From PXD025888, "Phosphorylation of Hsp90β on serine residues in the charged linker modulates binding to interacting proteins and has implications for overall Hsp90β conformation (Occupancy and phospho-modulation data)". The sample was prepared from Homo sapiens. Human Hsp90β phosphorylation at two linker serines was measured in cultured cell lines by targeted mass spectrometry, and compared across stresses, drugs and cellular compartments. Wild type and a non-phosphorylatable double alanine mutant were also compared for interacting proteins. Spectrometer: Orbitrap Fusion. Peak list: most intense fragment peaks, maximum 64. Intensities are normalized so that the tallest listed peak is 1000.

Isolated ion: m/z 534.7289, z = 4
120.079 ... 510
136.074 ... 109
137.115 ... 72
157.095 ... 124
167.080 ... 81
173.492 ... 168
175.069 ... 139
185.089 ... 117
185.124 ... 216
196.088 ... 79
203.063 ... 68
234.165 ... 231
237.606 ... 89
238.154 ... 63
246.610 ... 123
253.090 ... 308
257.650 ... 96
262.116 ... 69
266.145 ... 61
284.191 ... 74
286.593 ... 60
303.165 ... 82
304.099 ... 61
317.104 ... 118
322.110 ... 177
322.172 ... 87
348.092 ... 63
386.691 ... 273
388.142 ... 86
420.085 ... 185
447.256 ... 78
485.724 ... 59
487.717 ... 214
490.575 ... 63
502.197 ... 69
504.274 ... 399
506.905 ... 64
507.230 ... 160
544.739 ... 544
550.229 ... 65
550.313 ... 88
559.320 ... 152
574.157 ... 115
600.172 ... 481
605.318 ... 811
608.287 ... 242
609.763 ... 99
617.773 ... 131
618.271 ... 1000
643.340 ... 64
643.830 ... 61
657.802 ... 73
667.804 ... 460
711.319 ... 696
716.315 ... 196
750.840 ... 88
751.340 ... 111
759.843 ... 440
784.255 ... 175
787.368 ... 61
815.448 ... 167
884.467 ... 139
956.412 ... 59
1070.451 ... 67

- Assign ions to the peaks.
  immonium F: 120.079
immonium Y: 136.074
internal PS-CO: 157.095
internal PS-H2O: 167.080
internal SD-CO: 175.069
internal PS: 185.089
y1: 185.124
internal SD: 203.063
b2: 253.090
y3 2+: 257.650
internal FN: 262.116
internal NSD: 317.104
b3-H3PO4: 322.110
y4 2+: 322.172
y5 2+: 386.691
b3: 420.085
y7 2+: 487.717
y12 3+: 506.905
y8 2+: 544.739
b5-H2O: 600.172
y9-NH3 2+: 609.763
y9 2+: 618.271
y4: 643.340
y10 2+: 667.804
y11 2+: 711.319
y12-H2O 2+: 750.840
y12-NH3 2+: 751.340
y12 2+: 759.843
b7-H2O: 784.255
y7-H2O: 956.412
y8-H2O: 1070.451

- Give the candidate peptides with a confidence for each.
  #1 DHS[+79.9663]PTPSVFNSDEER[+10.0083]YR[+10.0083], probability 0.99

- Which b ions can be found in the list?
  b2 and b3.